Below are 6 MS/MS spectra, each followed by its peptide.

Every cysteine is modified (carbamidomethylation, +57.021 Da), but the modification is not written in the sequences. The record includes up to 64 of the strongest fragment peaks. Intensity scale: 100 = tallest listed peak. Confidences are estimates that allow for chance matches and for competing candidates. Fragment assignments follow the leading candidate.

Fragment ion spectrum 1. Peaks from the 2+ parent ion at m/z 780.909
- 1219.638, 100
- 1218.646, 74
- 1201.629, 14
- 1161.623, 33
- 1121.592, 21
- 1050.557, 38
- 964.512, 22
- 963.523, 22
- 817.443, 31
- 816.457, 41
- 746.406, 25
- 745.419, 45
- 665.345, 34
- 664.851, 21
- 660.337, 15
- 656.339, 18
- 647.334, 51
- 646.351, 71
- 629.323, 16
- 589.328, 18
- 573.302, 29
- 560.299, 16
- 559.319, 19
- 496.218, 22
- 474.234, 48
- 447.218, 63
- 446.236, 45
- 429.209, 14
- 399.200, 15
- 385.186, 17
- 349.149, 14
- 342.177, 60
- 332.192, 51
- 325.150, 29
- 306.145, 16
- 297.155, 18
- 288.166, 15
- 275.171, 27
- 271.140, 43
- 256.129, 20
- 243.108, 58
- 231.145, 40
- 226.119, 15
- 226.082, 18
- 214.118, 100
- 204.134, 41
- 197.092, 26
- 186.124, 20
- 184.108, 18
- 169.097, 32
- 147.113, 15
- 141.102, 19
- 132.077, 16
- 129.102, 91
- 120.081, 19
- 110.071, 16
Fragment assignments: {"imm F": 120.081, "internal PA-CO": 141.102, "internal PA": 169.097, "a2": 186.124, "b2-NH3": 197.092, "y2": 204.134, "b2": 214.118, "internal QP": 226.119, "internal NQ": 243.108, "internal PAS": 256.129, "y3": 275.171, "internal QPA": 297.155, "internal ASF": 306.145, "b3-NH3": 325.150, "y4": 332.192, "b3": 342.177, "y5-NH3": 429.209, "y5": 446.236, "internal PASFA": 474.234, "y6": 559.319, "internal PASFAV": 573.302, "y7-NH3": 629.323, "y7": 646.351, "y14-H2O²⁺": 664.851, "y14-NH3²⁺": 665.345, "y8": 745.419, "y9": 816.457, "y10": 963.523, "y11": 1050.557, "y12": 1121.592, "y13-NH3": 1201.629, "y13": 1218.646}
Sequence: VNQPASFAVSLNGAKG via the M+1 peak
Match confidence: fairly confident

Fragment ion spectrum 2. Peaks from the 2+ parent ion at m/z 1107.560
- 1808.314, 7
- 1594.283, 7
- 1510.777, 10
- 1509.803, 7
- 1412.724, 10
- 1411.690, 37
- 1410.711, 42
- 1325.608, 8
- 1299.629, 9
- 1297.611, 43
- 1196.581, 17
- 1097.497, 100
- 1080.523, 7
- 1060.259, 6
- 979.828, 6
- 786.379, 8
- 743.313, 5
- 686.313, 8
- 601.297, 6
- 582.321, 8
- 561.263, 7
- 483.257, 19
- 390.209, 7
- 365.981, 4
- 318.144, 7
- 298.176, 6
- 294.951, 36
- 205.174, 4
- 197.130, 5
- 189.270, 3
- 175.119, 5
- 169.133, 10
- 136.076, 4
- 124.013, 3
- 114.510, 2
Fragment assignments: {"imm Y": 136.076, "internal PV-CO": 169.133, "y1": 175.119, "internal PV": 197.130, "internal TVP": 298.176, "y3": 390.209, "y9": 1097.497, "y10": 1196.581, "y11": 1297.611, "y12": 1410.711}
Sequence: [+43.0058]-QPVKHAVITVPAYFNDSQR via the M+1 peak
Match confidence: fairly confident

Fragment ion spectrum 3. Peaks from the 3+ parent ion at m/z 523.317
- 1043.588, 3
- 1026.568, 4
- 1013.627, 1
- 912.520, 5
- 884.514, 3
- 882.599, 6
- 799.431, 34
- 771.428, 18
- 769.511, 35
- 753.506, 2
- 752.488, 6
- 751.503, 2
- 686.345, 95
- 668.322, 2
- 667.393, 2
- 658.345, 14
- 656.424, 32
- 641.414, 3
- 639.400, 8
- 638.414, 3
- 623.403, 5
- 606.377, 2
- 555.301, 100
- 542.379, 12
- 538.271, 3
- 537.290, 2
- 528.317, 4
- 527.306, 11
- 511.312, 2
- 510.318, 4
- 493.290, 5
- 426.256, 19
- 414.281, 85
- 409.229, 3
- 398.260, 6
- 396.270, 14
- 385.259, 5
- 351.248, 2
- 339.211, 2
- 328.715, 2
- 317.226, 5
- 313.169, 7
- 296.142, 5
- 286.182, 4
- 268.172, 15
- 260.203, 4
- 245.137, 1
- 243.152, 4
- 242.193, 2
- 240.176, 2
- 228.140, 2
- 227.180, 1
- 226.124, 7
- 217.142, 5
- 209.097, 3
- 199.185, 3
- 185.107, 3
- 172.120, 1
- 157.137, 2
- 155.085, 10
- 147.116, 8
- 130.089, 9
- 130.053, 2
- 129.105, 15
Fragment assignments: {"a1": 172.120, "b7": 912.520, "y9": 1013.627, "b8": 1026.568}
Sequence: [+43.0058]-RLLEMILNKPGLK
Match confidence: fairly confident

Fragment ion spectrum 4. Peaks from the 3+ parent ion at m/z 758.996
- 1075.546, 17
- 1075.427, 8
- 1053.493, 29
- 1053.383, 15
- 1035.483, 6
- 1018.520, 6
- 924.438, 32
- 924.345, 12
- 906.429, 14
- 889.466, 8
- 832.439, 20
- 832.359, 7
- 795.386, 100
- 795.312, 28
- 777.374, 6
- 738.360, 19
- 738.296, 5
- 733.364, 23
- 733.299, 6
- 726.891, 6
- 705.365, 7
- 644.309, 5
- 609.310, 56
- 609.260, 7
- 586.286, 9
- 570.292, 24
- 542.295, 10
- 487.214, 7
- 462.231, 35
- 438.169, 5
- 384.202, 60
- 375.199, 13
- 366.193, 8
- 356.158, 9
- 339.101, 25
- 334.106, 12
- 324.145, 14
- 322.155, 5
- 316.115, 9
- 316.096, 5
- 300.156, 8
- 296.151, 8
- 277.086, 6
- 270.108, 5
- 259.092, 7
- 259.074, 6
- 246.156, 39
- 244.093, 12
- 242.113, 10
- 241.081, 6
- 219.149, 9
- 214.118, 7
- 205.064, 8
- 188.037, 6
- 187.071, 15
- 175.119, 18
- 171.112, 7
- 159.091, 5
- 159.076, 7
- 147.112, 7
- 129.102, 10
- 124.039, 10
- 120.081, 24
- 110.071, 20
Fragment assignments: {"imm H": 110.071, "imm F": 120.081, "imm W": 159.091, "y1": 175.119, "a2": 219.149, "internal GEG": 244.093, "y2": 246.156, "y5-H2O²⁺": 296.151, "internal EGM[+15.9949]-H2O": 316.096, "internal EEG": 316.115, "internal EGM[+15.9949]": 334.106, "b3-H2O": 366.193, "y3": 375.199, "b3": 384.202, "y4": 462.231}
Sequence: FVHWYVGEGM[+15.9949]EEGEFSEAR
Match confidence: fairly confident

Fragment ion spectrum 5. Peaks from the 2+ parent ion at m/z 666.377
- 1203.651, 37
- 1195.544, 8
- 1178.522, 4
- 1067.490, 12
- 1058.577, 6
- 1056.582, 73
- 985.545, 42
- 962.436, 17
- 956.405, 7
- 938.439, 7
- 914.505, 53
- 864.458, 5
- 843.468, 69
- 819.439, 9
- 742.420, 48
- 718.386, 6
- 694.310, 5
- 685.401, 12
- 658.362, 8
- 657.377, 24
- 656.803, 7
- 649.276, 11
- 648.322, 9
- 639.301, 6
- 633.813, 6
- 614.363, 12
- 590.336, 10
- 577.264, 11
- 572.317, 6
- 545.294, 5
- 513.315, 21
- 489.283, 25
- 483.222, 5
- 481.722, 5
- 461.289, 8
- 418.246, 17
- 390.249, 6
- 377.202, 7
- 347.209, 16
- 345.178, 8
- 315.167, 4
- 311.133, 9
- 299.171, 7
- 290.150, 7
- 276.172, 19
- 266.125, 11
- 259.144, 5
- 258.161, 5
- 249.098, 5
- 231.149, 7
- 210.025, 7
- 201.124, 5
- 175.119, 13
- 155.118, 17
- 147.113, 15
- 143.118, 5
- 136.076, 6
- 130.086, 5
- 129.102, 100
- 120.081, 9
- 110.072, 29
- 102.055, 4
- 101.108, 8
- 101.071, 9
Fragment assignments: {"a1": 101.108, "imm F": 120.081, "y1": 175.119, "b2-H2O": 258.161, "b2-NH3": 259.144, "b2": 276.172, "internal FAA": 290.150, "internal AAAT": 315.167, "b3": 347.209, "a4": 390.249, "b4": 418.246, "a5": 461.289, "b5": 489.283, "y5": 513.315, "b6-H2O": 572.317, "b6": 590.336, "y6": 614.363, "p-H2O²⁺": 657.377, "y7": 685.401, "b8": 718.386, "y8": 742.420, "b9": 819.439, "y9": 843.468, "y10": 914.505, "y11": 985.545, "y12": 1056.582, "y13": 1203.651}
Sequence: KFAAATGATPIAGR
Match confidence: confident

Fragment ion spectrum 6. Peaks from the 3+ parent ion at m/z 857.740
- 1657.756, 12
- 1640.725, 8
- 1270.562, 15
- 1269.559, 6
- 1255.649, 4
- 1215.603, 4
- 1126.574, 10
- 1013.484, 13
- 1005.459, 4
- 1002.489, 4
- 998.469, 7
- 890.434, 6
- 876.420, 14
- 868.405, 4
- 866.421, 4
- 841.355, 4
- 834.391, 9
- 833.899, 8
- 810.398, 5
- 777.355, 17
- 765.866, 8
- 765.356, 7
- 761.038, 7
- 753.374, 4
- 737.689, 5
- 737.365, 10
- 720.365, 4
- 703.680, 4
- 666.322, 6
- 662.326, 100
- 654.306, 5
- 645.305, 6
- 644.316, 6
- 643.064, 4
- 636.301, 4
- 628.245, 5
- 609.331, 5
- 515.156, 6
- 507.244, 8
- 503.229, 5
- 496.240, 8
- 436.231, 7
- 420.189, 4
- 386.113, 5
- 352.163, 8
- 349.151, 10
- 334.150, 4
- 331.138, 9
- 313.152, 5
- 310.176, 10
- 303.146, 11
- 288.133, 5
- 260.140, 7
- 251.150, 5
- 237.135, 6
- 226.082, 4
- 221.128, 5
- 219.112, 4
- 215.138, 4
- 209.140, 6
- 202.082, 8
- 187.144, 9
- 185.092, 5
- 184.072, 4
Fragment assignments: {"internal TL-CO": 187.144, "internal HV-CO": 209.140, "internal TL": 215.138, "internal FA": 219.112, "internal HV": 237.135, "internal LH": 251.150, "internal HVD": 352.163, "y3": 436.231, "y8²⁺": 507.244, "y5-H2O": 644.316, "y5-NH3": 645.305, "y5": 662.326, "y18³⁺": 737.365, "y19³⁺": 761.038, "y12²⁺": 765.356, "y6": 777.355, "y13²⁺": 833.899, "y7": 876.420, "y14²⁺": 890.434, "y16²⁺": 998.469, "y8": 1013.484, "y9": 1126.574}
Sequence: [+42.0106]-TFATLSELHCDKLHVDPENFR
Match confidence: fairly confident

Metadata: Species: Homo sapiens. The technique used to fragment the peptides was HCD.